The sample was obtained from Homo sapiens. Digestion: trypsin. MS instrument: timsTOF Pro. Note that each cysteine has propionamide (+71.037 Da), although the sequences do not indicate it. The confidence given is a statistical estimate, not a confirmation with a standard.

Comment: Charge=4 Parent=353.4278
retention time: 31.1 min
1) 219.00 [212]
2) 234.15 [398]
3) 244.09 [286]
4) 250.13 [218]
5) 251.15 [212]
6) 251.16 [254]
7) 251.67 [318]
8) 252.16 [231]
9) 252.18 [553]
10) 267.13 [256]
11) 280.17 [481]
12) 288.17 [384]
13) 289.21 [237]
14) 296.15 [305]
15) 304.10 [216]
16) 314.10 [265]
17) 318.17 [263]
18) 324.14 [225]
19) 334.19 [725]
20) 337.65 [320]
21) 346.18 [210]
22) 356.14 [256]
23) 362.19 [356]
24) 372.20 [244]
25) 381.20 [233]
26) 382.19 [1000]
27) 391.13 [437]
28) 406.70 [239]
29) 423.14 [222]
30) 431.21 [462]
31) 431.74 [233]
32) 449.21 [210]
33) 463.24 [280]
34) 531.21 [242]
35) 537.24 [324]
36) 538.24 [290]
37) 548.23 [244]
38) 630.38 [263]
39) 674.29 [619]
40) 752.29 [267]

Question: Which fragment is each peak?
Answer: 234.15 -> y2 | 537.24 -> y4 | 674.29 -> y5 | 337.65 -> y5++ | 251.15 -> b2 | 382.19 -> b3 | 391.13 -> int CES

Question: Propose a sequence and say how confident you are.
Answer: LHMLELHCESK
Match confidence: confident